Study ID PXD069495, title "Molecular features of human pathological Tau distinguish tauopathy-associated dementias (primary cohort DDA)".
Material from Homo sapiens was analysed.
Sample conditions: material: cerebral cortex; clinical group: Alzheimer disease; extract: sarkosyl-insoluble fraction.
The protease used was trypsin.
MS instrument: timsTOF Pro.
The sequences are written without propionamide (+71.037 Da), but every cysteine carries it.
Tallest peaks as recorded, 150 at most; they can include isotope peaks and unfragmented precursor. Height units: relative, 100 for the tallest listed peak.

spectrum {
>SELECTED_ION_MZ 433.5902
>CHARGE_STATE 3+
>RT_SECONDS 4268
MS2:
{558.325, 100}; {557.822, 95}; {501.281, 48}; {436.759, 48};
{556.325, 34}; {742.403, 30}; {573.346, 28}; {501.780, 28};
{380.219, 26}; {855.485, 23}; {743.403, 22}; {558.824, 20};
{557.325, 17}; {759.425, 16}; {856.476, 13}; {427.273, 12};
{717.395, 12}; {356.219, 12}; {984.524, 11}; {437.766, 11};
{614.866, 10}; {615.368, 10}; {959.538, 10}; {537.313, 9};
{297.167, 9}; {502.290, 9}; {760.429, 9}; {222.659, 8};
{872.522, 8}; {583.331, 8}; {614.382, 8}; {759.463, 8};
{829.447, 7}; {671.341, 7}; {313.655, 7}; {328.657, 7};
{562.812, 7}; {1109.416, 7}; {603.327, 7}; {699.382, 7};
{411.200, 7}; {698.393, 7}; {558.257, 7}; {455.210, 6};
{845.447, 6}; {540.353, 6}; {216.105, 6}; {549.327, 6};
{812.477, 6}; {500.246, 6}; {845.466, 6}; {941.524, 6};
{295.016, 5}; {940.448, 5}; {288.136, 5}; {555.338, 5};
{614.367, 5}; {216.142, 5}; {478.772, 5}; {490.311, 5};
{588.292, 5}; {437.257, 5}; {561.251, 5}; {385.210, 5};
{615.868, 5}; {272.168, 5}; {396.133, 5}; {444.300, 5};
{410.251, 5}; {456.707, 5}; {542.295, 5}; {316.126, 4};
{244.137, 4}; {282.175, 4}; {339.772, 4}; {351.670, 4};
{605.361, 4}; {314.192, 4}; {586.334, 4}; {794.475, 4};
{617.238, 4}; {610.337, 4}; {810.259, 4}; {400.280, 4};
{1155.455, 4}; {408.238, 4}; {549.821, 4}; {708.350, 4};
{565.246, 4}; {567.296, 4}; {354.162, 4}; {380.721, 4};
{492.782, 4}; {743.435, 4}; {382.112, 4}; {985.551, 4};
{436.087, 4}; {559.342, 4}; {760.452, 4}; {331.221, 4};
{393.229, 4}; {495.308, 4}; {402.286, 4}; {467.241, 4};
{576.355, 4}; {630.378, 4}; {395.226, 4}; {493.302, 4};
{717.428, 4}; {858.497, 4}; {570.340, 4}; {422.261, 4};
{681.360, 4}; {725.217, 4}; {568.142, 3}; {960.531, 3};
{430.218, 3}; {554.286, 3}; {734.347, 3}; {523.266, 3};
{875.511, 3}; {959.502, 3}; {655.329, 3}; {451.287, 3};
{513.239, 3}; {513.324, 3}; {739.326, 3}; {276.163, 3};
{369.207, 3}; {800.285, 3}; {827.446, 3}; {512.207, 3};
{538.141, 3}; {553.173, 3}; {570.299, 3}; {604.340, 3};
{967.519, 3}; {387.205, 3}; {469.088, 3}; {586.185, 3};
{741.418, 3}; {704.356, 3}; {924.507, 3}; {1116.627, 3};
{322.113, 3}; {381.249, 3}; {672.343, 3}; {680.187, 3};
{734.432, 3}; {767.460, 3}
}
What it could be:
- ALLELWELRR	99%
PTMs: none
Formula: C60H99N17O15
Precursor mass error: -1.4 ppm
Explained intensity: 53%
Bond coverage: 8 of 9
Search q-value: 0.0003
Protein: Spectrin alpha chain, non-erythrocytic 1 (SPTAN1, Q13813)
Position in protein: 451-460
Neutral mass: 1297.749 Da
Peptide ends: one end was not made by the enzyme
Fragment matches: y(8)^2+ 13C at 558.325, y(8)^2+ at 557.822, y(7)^2+ at 501.281, y(6)^2+ at 436.759, y(4)-NH3 at 556.325, y(5)-NH3 at 742.403, y(4) at 573.346, y(7)^2+ 13C at 501.780, y(5)^2+ at 380.219, y(6)-NH3 at 855.485, y(5)-NH3 13C at 743.403, y(8)^2+ 13C2 at 558.824, y(4)-NH3 13C at 557.325, y(5) at 759.425, y(3)-NH3 at 427.273, internal LLE at 356.219, y(7)-NH3 at 984.524, y(5) 13C at 760.429, y(3)^2+ at 222.659, y(6) at 872.522, internal ELWE at 558.257, y(4)-H2O at 555.338, y(9)^2+ at 614.367, y(3) at 444.300, internal LELW at 542.295, y(9)-H2O^2+ at 605.361, y(2)-NH3 at 314.192, y(5)^2+ 13C at 380.721, y(2) at 331.221, y(5)-H2O at 741.418